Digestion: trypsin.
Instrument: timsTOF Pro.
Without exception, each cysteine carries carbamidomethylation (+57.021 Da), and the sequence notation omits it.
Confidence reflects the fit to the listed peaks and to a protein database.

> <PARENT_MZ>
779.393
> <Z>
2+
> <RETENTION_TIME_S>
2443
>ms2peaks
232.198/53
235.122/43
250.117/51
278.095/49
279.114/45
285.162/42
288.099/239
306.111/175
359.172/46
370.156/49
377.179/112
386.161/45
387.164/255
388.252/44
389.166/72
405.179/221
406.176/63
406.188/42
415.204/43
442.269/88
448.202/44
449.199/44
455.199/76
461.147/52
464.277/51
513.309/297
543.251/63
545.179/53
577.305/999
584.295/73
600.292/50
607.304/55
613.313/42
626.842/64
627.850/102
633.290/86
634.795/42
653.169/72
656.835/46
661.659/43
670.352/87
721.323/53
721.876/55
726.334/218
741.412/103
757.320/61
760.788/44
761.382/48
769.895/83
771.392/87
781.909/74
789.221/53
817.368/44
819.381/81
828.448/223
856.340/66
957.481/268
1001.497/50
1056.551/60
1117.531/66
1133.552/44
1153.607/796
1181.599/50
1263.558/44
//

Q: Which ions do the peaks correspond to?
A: 288.099 b3-H2O | 306.111 b3 | 377.179 a4 | 387.164 b4-H2O | 405.179 b4 | 442.269 y4 | 513.309 y5 | 577.305 y11++ | 626.842 y12++ | 670.352 y13++ | 741.412 y7 | 817.368 b8 | 828.448 y8 | 957.481 y9 | 1056.551 y10 | 1153.607 y11

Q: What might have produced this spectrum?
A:
1. SMSVPVESDIAPVAR (0.99)

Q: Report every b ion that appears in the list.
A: b3, b4 and b8.

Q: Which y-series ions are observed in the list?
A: y4, y5, y7, y8, y9, y10, y11, y12 and y13.

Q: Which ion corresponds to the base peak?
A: m/z 577.305 represents y11++, namely the last 11 residues (PVESDIAPVAR), charge 2+.

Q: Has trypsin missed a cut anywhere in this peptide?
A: It has none.